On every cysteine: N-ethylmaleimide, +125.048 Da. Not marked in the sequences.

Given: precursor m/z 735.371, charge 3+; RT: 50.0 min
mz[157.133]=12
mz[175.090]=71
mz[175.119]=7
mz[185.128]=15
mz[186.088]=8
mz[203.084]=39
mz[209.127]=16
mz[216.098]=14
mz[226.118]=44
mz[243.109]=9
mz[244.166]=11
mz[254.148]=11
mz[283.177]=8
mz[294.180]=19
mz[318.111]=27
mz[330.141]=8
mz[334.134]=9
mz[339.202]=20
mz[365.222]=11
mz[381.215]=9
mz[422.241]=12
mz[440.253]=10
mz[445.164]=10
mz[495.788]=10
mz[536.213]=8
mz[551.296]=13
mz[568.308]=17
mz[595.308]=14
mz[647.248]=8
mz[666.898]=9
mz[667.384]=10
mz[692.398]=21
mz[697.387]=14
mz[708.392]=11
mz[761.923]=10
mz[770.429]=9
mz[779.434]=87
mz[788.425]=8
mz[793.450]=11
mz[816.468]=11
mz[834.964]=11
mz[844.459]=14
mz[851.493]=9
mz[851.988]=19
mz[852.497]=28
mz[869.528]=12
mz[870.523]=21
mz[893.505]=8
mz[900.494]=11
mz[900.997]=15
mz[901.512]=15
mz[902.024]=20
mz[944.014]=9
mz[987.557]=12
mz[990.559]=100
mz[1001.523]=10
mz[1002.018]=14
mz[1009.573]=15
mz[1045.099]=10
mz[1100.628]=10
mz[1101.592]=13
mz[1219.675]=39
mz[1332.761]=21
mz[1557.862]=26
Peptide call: MADSGGQPQLTQPGKLTEAFK
ID confidence: 99%
Also possible: none in contention
Modified residues: none
Chemical formula: C95H154N26O32S
Cleavages seen: 12 of 20
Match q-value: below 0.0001
Species: Rattus norvegicus
Precursor neutral mass: 2203.091 Da
Identified fragments:
mz,ion
175.090,a2
186.088,int GQ
203.084,b2
226.118,int QP
243.109,int GGQ
283.177,int PGK
294.180,y2
318.111,b3
330.141,int SGGQ
339.202,int PQL
365.222,y3
440.253,int PQLT
495.788,y9²⁺
551.296,y10-NH3²⁺
568.308,int PQLTQ
595.308,y5
647.248,b7
708.392,y6
770.429,y14-H2O²⁺
779.434,y14²⁺
834.964,y15-NH3²⁺
893.505,y8
900.494,y17²⁺
900.997,y17²⁺+i
944.014,y18²⁺
990.559,y9
1001.523,y19²⁺
1002.018,y19²⁺+i
1100.628,y10-H2O
1101.592,y10-NH3
1219.675,y11
1332.761,y12
1557.862,y14

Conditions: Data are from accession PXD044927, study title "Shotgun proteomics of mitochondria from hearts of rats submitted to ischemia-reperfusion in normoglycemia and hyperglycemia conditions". Biological source: Rattus norvegicus. Sample details: material: cardiac mitochondria; treatment: ex vivo ischemia-reperfusion; medium: hyperglycemic Krebs-Henseleit buffer. Cleavage enzyme: trypsin. Tandem mass spectra were obtained on Q Exactive HF.